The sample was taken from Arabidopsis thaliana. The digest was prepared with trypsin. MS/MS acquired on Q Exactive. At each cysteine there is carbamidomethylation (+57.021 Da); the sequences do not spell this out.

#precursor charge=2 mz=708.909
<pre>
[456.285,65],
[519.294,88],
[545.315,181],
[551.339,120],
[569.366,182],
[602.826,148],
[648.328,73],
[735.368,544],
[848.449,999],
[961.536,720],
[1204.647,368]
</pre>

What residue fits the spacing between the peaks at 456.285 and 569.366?
The peaks are 113.081 apart, matching leucine or isoleucine (L/I) with residue mass 113.084.

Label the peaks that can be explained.
y5	519.294
y6 +E	648.328
y7 +S	735.368
y8 +L	848.449
y9 +L	961.536
y10++ +K	545.315
y11 +D	1204.647
y11++	602.826
b4	456.285
b5 +L	569.366

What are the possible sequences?
VLDKLLSESGLSR, secure, 99%

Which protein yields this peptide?
UDP-glucose:glycoprotein glucosyltransferase (UGGT, Q0WL80), residues 705 to 717 (other genes whose proteins hold it: 5).

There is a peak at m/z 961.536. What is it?
The signal at m/z 961.536 is annotated y9: the last 9 residues (LLSESGLSR), charge 1+.

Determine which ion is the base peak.
The ion y8 accounts for m/z 848.449: the last 8 residues (LSESGLSR), charge 1+.